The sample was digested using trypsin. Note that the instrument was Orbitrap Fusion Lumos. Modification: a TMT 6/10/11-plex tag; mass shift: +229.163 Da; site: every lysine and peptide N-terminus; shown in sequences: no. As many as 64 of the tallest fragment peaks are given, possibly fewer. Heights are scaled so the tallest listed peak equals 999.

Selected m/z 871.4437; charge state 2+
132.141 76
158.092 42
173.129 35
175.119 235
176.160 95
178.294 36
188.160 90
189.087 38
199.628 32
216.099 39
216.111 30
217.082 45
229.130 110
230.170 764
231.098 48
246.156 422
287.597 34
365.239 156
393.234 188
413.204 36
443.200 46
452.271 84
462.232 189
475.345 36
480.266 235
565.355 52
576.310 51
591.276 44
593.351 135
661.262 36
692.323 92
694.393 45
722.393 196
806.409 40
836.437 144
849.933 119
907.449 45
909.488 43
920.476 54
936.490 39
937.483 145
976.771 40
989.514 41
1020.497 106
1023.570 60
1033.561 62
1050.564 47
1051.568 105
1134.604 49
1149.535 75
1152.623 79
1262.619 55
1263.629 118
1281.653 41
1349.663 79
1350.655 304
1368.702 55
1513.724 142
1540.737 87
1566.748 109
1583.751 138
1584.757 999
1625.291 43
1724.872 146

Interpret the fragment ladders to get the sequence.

The precursor has m/z 871.4437 and charge 2+, which gives a neutral mass of 1740.873 Da.

y ions read from the C-terminal end; the starting point is water plus a proton (19.018):
y1 175.119: +156.101 = R
y2 246.156: +71.037 = A
y4 462.232: +216.076 = perhaps C + L/I, or D + T, or E + S (order unknown)
y5 591.276: +129.044 = E
y6 692.323: +101.047 = T
y(n) 1020.497: +328.174 = unidentified residues
y(n) 1149.535: +129.038 = E
y(n) 1262.619: +113.084 = L/I
y(n) 1349.663: +87.044 = S
From the end of the y ladder to the whole peptide (MH+): 392.22 = Y with the terminal +229.16

b ions, from the N-terminus, starting at a proton (1.007):
b1 393.234: +392.227 = Y with the terminal +229.16
b2 480.266: +87.032 = S
b3 593.351: +113.085 = L/I
b4 722.393: +129.042 = E
b5 836.437: +114.044 = N
b6 937.483: +101.046 = T
b7 1050.564: +113.081 = L/I

Sequence with mass gaps: YSLENTLTE[216.076]AR. L stands for leucine or isoleucine, which have the same mass.

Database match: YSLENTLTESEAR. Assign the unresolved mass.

The gap of 216.076 is SE, calculated 216.075.
Calculated mass 1740.873 Da; observed 1740.873 Da.

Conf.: confident
Peak identities: 158.09: y1-NH3, 175.12: y1, 189.09: internal-ES-CO, 216.10: internal-NT, 217.08: internal-ES, 229.13: y2-NH3, 230.17: intact tag, 231.10: internal-TE, 246.16: y2, 365.24: a1, 393.23: b1, 452.27: a2, 462.23: y4, 480.27: b2, 565.36: a3, 591.28: y5, 593.35: b3, 692.32: y6, 694.39: a4, 722.39: b4, 836.44: b5, 909.49: a6, 937.48: b6, 1020.50: y9, 1050.56: b7, 1149.54: y10, 1262.62: y11, 1263.63: b9-NH3, 1349.66: y12, 1350.66: b10-NH3